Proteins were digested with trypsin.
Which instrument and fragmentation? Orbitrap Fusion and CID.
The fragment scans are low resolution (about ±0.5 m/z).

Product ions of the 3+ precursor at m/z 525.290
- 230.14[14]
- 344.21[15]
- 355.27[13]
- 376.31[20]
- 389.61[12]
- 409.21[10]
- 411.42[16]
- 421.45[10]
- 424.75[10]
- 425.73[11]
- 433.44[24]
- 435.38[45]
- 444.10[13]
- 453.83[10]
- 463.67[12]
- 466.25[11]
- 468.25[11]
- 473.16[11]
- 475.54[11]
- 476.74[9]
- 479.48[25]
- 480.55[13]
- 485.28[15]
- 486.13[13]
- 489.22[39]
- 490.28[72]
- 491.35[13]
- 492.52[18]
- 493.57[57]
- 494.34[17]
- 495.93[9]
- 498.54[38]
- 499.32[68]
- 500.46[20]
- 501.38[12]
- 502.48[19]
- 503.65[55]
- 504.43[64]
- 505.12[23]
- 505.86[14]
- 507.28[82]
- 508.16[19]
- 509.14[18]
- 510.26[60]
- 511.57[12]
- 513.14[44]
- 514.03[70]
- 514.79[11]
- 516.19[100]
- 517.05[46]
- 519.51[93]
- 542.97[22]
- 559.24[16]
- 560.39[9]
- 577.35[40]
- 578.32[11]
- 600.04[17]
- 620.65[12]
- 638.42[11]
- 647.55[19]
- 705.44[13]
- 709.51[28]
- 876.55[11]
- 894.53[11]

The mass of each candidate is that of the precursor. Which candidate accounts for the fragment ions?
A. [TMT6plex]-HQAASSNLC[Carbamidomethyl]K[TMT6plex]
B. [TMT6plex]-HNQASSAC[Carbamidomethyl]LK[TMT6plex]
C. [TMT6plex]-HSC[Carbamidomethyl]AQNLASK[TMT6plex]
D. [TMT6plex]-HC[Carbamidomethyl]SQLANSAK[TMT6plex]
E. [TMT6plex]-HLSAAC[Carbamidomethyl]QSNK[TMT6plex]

Best fit: E

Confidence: 0.99
Ions assigned:
355.27,b5++
376.31,y1
433.44,y5++
435.38,b6++
490.28,y2
491.35,y2 iso1
499.32,b7++
504.43,y7++
519.51,precursor-H2O+++
542.97,b8++
577.35,y3
578.32,y3 iso1
600.04,b9++
638.42,b4
705.44,y4
709.51,b5